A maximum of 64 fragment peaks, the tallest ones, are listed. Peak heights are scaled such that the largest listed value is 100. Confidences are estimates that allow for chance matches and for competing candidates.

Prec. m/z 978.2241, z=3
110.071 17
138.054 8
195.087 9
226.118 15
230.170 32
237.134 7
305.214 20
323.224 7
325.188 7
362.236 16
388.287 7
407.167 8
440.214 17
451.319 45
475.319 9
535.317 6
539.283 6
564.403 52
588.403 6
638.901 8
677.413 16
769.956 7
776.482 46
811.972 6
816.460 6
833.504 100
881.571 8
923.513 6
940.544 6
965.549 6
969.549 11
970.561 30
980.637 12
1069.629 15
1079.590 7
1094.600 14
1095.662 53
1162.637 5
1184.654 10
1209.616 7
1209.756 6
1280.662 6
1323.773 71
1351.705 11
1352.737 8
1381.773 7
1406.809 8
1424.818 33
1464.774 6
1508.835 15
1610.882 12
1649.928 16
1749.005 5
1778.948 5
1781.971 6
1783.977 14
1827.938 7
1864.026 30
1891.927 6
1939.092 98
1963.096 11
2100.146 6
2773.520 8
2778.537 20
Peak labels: 451.319: y1, 564.403: y2, 776.482: y4, 833.504: y5, 970.561: y6, 1069.629: y7, 535.317: y7++, 1184.654: y8, 1508.835: y11, 362.236: b1, 881.571: b3, 980.637: b4, 1095.662: b5, 1323.773: b7, 1424.818: b8, 1649.928: b10, 1749.005: b11, 1864.026: b12, 1963.096: b13, 2100.146: b14, 1406.809: b8-H2O, 816.460: b10-H2O++, 923.513: b12-H2O++, 195.087: int HG, 226.118: int PQ, 237.134: int VH, 325.188: int PQV, 407.167: int HGPD, 440.214: int PQVD, 539.283: int PQVDV, 110.071: imm H, 305.214: tag ion
Top hit: [+304.2071]-GSK[+304.2071]VDIDTPQVDVHGPDLK[+304.2071] (confidence 99%)
PTMs: a TMTpro tag on the N-terminus, a TMTpro tag on K3 and a TMTpro tag on K19 | Formula: C111[13C]21H217N27[15N]6O40 | Mass error: +0.6 ppm | Explained intensity: 65% | Bond coverage: 14 of 18 | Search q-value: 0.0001 | Species: Mus musculus | Measured neutral mass: 2931.650 Da

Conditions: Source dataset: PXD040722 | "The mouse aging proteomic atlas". organism=Mus musculus. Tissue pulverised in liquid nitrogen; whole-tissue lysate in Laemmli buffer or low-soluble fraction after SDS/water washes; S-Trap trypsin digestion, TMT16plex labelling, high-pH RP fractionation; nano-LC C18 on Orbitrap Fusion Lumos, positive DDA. The sample: strain: C57BL/6J; genotype: wild type; mixed in run: ages 6, 15, 24 and 30 months. The digesting enzyme was trypsin. Spectrometer: Orbitrap Fusion Lumos.